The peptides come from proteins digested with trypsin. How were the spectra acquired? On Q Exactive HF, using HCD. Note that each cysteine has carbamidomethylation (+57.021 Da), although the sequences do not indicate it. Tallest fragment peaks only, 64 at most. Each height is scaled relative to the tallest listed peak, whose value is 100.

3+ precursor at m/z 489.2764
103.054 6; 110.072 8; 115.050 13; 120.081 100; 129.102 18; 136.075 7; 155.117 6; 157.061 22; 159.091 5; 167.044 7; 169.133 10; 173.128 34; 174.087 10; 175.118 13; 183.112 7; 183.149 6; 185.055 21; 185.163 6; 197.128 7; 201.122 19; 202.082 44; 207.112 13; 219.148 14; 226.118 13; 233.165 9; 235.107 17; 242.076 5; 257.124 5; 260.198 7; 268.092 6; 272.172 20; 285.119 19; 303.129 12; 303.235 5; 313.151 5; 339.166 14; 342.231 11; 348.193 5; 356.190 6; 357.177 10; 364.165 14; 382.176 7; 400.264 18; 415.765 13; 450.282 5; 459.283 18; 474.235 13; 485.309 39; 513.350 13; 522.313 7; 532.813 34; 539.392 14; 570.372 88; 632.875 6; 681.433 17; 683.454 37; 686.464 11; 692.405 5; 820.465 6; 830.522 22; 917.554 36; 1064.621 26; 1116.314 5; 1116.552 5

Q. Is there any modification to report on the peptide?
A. Modifications to report: none.

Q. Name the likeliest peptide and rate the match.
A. SNTVFSFLGLKPR
Estimated confidence: very high, 99%

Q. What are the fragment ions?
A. 175.118 -> y1 | 272.172 -> y2 | 400.264 -> y3 | 513.350 -> y4 | 570.372 -> y5 | 683.454 -> y6 | 342.231 -> y6^2+ | 830.522 -> y7 | 415.765 -> y7^2+ | 917.554 -> y8 | 459.283 -> y8^2+ | 1064.621 -> y9 | 532.813 -> y9^2+ | 632.875 -> y11^2+ | 202.082 -> b2 | 303.129 -> b3 | 185.055 -> b2-NH3 | 285.119 -> b3-H2O | 174.087 -> a2 | 173.128 -> internal TV-CO | 183.112 -> internal TV-H2O | 201.122 -> internal TV | 207.112 -> internal FS-CO | 235.107 -> internal FS | 348.193 -> internal TVF | 364.165 -> internal FSF-H2O | 382.176 -> internal FSF | 120.081 -> imm. F

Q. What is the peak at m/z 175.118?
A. m/z 175.118: y1, the last residue (R), charge 1+.

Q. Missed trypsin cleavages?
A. No missed sites.

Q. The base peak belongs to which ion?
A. Identity of m/z 120.081: imm. F - the immonium ion of phenylalanine.

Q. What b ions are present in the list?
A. b2 and b3.